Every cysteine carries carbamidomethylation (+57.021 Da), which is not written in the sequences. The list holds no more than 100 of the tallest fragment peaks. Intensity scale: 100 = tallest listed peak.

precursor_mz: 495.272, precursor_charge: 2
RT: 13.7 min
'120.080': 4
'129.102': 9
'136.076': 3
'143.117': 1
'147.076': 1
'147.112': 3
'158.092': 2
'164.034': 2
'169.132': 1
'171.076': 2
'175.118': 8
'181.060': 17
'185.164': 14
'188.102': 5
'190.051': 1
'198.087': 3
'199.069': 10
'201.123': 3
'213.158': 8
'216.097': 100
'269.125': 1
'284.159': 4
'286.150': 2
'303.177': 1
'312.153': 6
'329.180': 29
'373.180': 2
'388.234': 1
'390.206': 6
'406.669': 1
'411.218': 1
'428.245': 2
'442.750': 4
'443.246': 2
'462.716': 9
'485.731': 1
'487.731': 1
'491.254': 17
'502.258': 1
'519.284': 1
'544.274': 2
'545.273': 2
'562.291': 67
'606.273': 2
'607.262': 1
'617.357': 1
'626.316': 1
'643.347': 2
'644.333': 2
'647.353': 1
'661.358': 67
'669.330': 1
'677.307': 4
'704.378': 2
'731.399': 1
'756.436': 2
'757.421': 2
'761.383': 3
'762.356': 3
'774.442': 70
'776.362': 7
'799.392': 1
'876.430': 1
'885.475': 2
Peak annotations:
b2 216.097
y7 774.442
y6 661.358
y5 562.291
b3 329.180
y4 491.254
internal LV-CO 185.164
b2-NH3 199.069
y1 175.118
internal LV 213.158
b3-NH3 312.153
y3 390.206
a2 188.102
y8-H2O++ 442.750
b2-H2O 198.087
y8-NH3 885.475
y3-NH3 373.180
y6-H2O 643.347
y1-NH3 158.092
y2-NH3 286.150
y7-H2O 756.436
y7-NH3 757.421
y6-NH3 644.333
b4 428.245
y2 303.177
b4-NH3 411.218
Match: SQLVATSQR 0.99
PTMs: none; Elemental formula: C40H72N14O15; Matched intensity: 81%; Backbone bonds with an ion: 7 of 8; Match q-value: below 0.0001; From protein: Uncharacterized protein (CELE_W06D11.1, G5EGF5); Location: 5-13; Species: Caenorhabditis elegans; Precursor neutral mass: 988.529 Da; Order not fixed by the main ion series: S1-Q2

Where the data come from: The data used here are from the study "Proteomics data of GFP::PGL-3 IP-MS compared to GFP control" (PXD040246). In terms of species, the sample is from Caenorhabditis elegans. Recorded for this sample: material: embryos; treatment: heat stress (26 °C); extract: GFP-Trap immunoprecipitation. The peptides come from proteins digested with trypsin. Spectra were recorded on Orbitrap Exploris 480 using HCD fragmentation.